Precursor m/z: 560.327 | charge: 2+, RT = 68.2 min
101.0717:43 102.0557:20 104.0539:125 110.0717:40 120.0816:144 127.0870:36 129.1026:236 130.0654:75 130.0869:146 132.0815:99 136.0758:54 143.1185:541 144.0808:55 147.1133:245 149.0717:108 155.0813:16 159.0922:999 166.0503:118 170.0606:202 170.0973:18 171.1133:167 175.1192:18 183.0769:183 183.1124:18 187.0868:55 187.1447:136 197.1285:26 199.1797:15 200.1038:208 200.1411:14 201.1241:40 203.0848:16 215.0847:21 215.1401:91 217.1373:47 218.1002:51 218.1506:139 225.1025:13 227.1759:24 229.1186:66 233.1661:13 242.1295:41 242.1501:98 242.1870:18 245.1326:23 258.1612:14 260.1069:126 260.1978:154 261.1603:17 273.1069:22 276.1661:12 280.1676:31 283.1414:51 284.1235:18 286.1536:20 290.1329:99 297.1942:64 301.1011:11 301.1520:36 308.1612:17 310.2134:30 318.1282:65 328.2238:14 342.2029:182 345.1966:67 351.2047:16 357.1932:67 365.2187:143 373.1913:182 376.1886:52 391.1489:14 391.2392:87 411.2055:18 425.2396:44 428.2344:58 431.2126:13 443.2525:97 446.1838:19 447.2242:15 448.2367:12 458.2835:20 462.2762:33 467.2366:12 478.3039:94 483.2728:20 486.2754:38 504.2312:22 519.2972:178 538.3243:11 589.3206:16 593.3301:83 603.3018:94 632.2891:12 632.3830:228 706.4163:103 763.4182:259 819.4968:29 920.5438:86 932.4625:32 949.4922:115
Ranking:
  AQTLLDLFAK, high
Molecular formula: C52H86N12O15
Monoisotopic mass: 1118.6336 Da
Explained intensity: 30%
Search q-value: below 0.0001
Stretches of unproven order: A1-Q2
Fragment matches:
| m/z | ion |
|---|---|
| 147.1133 | y1 |
| 218.1506 | y2 |
| 365.2187 | y3 |
| 478.3039 | y4 |
| 593.3301 | y5 |
| 706.4163 | y6 |
| 819.4968 | y7 |
| 920.5438 | y8 |
| 200.1038 | b2 |
| 301.1520 | b3 |
| 129.1026 | y1-18 |
| 130.0869 | y1-17 |
| 200.1411 | y2-18 |
| 201.1241 | y2-17 |
| 345.1966 | y6-17^2+ |
| 183.0769 | b2-17 |
| 283.1414 | b3-18 |
| 284.1235 | b3-17 |
| 310.2134 | int(TLL-18) |
| 328.2238 | int(TLL) |
| 342.2029 | int(LLD) |
| 376.1886 | int(DLF) |
| 443.2525 | int(TLLD) |
| 447.2242 | int(DLFA) |
| 101.0717 | imm Q |
| 120.0816 | imm F |
Probably mixed in: AVWMLGAMLK, charge 2, m/z 560.31; its peaks: b2 171.1133, y2 260.1978, b3 357.1932, y3 391.2392, y4 462.2762, y5 519.2972, y6 632.3830, y7 763.4182

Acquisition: The peptides result from digestion with trypsin. Measurements were performed with Q Exactive as the instrument.